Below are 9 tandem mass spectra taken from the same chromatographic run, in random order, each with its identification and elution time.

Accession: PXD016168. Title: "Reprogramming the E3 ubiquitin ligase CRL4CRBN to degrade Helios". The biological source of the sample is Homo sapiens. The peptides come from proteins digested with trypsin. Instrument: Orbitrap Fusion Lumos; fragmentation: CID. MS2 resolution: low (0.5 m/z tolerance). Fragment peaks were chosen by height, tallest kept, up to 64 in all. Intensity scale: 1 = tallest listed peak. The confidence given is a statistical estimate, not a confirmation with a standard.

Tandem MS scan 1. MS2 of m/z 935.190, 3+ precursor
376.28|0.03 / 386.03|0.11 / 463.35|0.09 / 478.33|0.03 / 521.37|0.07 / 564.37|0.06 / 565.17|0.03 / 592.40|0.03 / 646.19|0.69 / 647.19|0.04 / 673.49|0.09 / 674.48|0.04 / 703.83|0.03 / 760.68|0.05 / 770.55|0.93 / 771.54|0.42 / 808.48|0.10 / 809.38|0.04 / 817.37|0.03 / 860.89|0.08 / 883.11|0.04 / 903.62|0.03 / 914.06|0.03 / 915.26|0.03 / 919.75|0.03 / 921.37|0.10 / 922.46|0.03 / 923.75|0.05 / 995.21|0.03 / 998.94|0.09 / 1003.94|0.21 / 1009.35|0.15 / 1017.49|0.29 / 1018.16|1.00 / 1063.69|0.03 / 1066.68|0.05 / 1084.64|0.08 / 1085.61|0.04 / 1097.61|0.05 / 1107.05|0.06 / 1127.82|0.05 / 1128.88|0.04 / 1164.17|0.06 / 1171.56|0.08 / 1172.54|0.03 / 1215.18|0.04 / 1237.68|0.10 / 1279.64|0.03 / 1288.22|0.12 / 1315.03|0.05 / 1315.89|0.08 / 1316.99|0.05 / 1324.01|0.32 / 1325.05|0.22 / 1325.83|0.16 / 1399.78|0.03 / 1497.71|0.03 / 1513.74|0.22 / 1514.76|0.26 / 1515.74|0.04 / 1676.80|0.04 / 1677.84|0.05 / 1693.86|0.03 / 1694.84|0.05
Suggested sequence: (+229.16)-TFNSELYSLNDYK(+229.16)PPISK(+229.16)
Match confidence: 99%
Labelled peaks: 376.28 [y1]; 386.03 [y5²⁺]; 463.35 [y2]; 478.33 [b2]; 592.40 [b3]; 646.19 [y7²⁺]; 673.49 [y4]; 674.48 [y4+i]; 760.68 [y9²⁺]; 770.55 [y5]; 771.54 [y5+i]; 808.48 [b5]; 809.38 [b5+i]; 860.89 [y11²⁺]; 998.94 [y13²⁺]; 1017.49 [b13²⁺]; 1084.64 [b7]; 1085.61 [b7+i]; 1097.61 [y15-H2O²⁺]; 1127.82 [y6]; 1128.88 [y6+i]; 1171.56 [b8]; 1172.54 [b8+i]; 1513.74 [b11]; 1514.76 [b11+i]; 1676.80 [b12]; 1677.84 [b12+i]
Elution time: 157.1 minutes

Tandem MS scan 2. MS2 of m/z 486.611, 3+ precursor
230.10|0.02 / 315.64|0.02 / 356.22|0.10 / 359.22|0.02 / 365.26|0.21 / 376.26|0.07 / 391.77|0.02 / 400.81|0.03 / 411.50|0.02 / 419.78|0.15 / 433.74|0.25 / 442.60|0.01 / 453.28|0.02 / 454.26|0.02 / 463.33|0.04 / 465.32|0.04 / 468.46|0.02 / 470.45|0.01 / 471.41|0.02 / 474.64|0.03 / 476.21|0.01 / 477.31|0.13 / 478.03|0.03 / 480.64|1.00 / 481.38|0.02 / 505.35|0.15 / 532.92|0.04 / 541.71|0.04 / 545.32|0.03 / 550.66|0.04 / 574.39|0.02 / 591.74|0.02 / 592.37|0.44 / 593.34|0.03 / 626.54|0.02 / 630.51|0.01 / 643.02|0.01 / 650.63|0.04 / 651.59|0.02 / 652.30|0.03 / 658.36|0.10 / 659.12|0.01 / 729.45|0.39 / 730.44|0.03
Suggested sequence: (+229.16)-EWIAHSEK(+229.16)
Match confidence: 99%
Labelled peaks: 356.22 [b4-H2O²⁺ or y4-H2O²⁺]; 365.26 [y4²⁺ or b4²⁺]; 376.26 [y1]; 400.81 [y5²⁺]; 433.74 [b5²⁺]; 477.31 [b6²⁺]; 480.64 [precursor-H2O³⁺]; 505.35 [y2]; 532.92 [b7-H2O²⁺]; 545.32 [b2]; 592.37 [y3]; 593.34 [y3+i]; 658.36 [b3]; 729.45 [y4 or b4]
Elution time: 39.6 minutes

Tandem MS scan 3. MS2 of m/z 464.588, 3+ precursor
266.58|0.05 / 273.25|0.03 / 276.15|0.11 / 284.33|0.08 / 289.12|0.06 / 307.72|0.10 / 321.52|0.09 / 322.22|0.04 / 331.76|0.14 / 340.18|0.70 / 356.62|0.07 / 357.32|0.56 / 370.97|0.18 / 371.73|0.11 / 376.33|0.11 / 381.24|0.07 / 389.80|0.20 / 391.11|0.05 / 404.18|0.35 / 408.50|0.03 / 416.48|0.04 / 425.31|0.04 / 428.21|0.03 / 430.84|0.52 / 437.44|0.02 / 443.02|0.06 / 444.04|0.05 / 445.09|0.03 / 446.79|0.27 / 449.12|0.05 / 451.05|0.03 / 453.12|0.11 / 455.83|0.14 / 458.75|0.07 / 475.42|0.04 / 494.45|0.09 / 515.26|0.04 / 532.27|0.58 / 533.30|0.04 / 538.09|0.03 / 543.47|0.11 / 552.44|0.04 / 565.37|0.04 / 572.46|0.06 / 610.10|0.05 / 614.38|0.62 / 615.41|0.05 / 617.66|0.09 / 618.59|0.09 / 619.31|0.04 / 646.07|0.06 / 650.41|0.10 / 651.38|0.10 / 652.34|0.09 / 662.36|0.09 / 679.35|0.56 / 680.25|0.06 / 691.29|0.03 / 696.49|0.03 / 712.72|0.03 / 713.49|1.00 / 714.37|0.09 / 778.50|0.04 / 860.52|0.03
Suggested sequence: (+229.16)-EIAAVFQDNR
Match confidence: 99%
Labelled peaks: 289.12 [y2]; 340.18 [y5²⁺]; 357.32 [b5²⁺]; 389.80 [y6²⁺]; 404.18 [y3]; 425.31 [y7²⁺]; 430.84 [b6²⁺]; 532.27 [y4]; 533.30 [y4+i]; 543.47 [b8-H2O²⁺ or b3]; 614.38 [b4]; 615.41 [b4+i]; 662.36 [y5-NH3]; 679.35 [y5]; 680.25 [y5+i]; 713.49 [b5]; 714.37 [b5+i]; 778.50 [y6]; 860.52 [b6]
Elution time: 80.9 minutes

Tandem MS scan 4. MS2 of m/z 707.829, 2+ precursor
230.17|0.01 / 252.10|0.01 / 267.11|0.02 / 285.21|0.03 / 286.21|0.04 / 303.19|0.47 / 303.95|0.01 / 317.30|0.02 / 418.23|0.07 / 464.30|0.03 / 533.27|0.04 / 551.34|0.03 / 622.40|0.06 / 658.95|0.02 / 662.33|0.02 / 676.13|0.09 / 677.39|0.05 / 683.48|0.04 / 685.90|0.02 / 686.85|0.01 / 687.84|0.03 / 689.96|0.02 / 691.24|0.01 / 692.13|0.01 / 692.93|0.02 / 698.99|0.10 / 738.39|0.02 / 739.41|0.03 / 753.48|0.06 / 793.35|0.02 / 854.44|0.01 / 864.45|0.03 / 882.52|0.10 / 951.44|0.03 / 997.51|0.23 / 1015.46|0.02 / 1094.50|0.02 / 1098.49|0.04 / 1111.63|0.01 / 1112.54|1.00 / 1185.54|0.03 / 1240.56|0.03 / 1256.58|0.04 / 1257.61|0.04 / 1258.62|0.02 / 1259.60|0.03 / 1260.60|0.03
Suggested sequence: (+229.16)-SFSAMEDDQR
Match confidence: 99%
Labelled peaks: 285.21 [y2-H2O]; 286.21 [y2-NH3]; 303.19 [y2]; 317.30 [b1]; 418.23 [y3]; 464.30 [b2]; 551.34 [b3]; 622.40 [b4]; 698.99 [precursor-H2O²⁺]; 753.48 [b5]; 882.52 [b6]; 951.44 [y8]; 997.51 [b7]; 1094.50 [b8-H2O]; 1098.49 [y9]; 1112.54 [b8]; 1240.56 [b9]
Elution time: 34.2 minutes

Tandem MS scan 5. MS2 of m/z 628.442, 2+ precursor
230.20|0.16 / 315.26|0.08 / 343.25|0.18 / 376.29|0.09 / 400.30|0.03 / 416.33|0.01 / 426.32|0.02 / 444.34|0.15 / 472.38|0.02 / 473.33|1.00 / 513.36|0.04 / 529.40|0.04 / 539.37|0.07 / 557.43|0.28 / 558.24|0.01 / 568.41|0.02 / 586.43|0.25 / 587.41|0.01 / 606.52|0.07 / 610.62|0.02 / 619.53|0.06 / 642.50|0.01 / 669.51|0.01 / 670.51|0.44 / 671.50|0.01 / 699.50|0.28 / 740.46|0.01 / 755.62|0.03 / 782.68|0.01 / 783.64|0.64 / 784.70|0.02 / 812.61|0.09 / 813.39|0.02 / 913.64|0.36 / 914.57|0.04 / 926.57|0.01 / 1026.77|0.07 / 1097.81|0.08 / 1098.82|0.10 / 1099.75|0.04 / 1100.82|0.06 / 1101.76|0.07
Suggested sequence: (+229.16)-ITILLPK(+229.16)
Match confidence: 99%
Labelled peaks: 315.26 [a1]; 343.25 [b1]; 376.29 [y1]; 416.33 [a2]; 426.32 [b2-H2O]; 444.34 [b2]; 473.33 [y2]; 529.40 [a3]; 539.37 [b3-H2O]; 557.43 [b3]; 558.24 [b3+i]; 568.41 [y3-H2O]; 586.43 [y3]; 587.41 [y3+i]; 619.53 [precursor-H2O²⁺]; 670.51 [b4]; 671.50 [b4+i]; 699.50 [y4]; 755.62 [a5]; 783.64 [b5]; 784.70 [b5+i]; 812.61 [y5]; 913.64 [y6]; 914.57 [y6+i]
Elution time: 165.2 minutes

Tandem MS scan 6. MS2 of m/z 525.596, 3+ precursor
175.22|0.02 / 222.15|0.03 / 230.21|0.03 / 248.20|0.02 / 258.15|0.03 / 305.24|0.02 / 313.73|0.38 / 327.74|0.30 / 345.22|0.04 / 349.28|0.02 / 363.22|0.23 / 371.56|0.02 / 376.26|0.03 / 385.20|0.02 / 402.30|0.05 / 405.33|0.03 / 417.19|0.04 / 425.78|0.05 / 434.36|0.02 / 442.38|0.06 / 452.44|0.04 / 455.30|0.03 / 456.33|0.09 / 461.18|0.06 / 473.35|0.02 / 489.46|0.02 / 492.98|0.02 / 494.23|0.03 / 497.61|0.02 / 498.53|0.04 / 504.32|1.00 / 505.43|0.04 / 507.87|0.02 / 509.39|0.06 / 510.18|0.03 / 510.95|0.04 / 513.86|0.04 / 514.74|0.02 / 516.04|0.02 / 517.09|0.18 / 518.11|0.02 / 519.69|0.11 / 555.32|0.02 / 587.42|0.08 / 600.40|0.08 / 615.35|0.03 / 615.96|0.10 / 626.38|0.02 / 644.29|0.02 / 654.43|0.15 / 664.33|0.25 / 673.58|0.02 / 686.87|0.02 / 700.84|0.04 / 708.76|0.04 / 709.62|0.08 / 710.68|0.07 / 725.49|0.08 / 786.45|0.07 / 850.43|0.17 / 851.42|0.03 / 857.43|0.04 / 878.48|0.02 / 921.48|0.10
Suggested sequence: (+229.16)-TWHAWM(+15.99)DNIR
Match confidence: 99%
Labelled peaks: 327.74 [b3²⁺]; 363.22 [b4²⁺]; 402.30 [y3]; 425.78 [y6²⁺]; 456.33 [b5²⁺]; 519.69 [precursor-H2O³⁺]; 587.42 [b7²⁺]; 644.29 [b8²⁺]; 654.43 [b3]; 664.33 [y5]; 700.84 [b9²⁺]; 725.49 [b4]; 850.43 [y6]; 851.42 [y6+i]; 921.48 [y7]
Elution time: 64.8 minutes

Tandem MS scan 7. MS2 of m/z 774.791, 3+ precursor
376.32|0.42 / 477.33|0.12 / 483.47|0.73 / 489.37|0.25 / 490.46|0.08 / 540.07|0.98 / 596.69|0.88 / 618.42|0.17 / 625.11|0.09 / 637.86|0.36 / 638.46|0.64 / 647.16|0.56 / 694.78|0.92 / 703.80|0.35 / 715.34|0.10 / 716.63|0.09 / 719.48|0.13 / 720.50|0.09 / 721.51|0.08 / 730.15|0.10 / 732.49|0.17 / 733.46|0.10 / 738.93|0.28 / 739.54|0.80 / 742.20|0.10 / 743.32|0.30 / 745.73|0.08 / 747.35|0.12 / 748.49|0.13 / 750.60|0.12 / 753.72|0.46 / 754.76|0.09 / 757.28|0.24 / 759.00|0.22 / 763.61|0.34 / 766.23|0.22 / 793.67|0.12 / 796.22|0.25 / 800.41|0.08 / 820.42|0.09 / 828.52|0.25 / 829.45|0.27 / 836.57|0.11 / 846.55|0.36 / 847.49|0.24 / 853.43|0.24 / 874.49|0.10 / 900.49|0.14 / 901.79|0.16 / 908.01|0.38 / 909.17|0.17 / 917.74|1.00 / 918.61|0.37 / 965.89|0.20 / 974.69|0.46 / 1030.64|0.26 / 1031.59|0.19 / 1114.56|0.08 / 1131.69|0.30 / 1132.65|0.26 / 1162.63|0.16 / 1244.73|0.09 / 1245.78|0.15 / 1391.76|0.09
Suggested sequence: (+229.16)-NVSGQIHLITLANNELK(+229.16)
Match confidence: 99%
Labelled peaks: 376.32 [y1]; 483.47 [b7²⁺]; 489.37 [y2]; 490.46 [y2+i]; 540.07 [b8²⁺]; 596.69 [b9²⁺]; 618.42 [y3]; 647.16 [b10²⁺]; 703.80 [b11²⁺]; 715.34 [b5]; 730.15 [b12-H2O²⁺]; 732.49 [y4]; 733.46 [y4+i]; 738.93 [b12²⁺ or y11-H2O²⁺]; 796.22 [b13²⁺]; 800.41 [a6]; 828.52 [b6]; 829.45 [y5-NH3]; 846.55 [y5]; 847.49 [y5+i]; 900.49 [y6-NH3]; 917.74 [b15²⁺]; 1030.64 [y7]; 1031.59 [y7+i]; 1131.69 [y8]; 1132.65 [y8+i]; 1244.73 [y9]
Elution time: 140.6 minutes

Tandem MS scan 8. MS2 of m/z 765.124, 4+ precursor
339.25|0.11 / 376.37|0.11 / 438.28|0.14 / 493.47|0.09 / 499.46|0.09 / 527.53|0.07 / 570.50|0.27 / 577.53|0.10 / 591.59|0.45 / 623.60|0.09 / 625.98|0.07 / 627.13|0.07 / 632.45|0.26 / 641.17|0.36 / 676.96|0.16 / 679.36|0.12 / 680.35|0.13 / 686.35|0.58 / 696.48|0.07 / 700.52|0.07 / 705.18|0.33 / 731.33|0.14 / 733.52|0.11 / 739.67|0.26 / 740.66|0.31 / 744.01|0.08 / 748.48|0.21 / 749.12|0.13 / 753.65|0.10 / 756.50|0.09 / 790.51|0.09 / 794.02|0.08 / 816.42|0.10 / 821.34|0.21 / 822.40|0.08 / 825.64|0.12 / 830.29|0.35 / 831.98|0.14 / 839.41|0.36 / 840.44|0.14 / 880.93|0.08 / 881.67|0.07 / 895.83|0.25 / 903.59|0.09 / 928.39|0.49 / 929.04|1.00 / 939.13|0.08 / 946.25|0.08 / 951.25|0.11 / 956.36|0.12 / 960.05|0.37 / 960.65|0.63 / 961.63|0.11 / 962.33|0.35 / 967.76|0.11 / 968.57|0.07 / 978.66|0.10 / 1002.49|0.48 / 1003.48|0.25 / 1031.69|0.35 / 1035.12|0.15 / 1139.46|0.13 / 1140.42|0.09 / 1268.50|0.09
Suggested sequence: (+229.16)-IRPISSIGQVQSYMEHYC(+57.02)NSSTDR
Match confidence: 99%
Labelled peaks: 499.46 [b2]; 527.53 [b8²⁺]; 570.50 [y9²⁺]; 591.59 [b9²⁺]; 641.17 [b10²⁺]; 679.36 [y6]; 686.35 [b16³⁺]; 700.52 [y11²⁺]; 705.18 [b11²⁺]; 739.67 [b12-H2O²⁺]; 740.66 [b17³⁺]; 748.48 [b12²⁺]; 794.02 [b18³⁺]; 825.64 [y13²⁺]; 830.29 [b13²⁺]; 831.98 [b19³⁺]; 839.41 [y7]; 840.44 [y7+i]; 895.83 [b14²⁺]; 939.13 [y15²⁺]; 951.25 [b15-H2O²⁺]; 960.05 [b15²⁺]; 978.66 [b7-H2O]; 1002.49 [y8]; 1003.48 [y8+i]; 1031.69 [y17²⁺]; 1139.46 [y9]; 1140.42 [y9+i]; 1268.50 [y10]
Elution time: 129.6 minutes

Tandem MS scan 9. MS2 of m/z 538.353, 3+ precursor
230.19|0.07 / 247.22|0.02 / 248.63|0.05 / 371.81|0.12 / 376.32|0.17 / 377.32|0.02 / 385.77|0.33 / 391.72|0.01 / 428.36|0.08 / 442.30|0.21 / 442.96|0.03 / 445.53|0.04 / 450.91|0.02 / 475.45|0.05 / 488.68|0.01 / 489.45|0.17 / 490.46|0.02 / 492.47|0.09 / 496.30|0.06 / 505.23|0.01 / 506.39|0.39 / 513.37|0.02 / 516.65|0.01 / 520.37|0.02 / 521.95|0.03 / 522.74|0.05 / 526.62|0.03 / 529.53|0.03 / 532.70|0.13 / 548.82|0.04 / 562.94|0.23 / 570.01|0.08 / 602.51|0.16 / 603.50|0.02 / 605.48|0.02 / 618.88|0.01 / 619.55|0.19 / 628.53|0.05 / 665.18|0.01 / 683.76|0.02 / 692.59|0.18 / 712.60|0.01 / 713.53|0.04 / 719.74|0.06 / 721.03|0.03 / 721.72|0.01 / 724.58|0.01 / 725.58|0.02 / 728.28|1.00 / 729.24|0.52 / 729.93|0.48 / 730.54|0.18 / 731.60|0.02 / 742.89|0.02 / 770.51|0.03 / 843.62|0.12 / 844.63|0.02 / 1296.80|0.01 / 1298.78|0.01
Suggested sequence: (+229.16)-MAGLPRRIIK(+229.16)
Match confidence: 95%
Labelled peaks: 376.32 [y1]; 377.32 [y1+i]; 428.36 [b6²⁺]; 489.45 [y2]; 490.46 [y2+i]; 506.39 [y6²⁺ or b7²⁺]; 532.70 [precursor-H2O³⁺]; 562.94 [b8²⁺ or y7²⁺]; 602.51 [y3]; 603.50 [y3+i]; 619.55 [b9²⁺]
Elution time: 116.1 minutes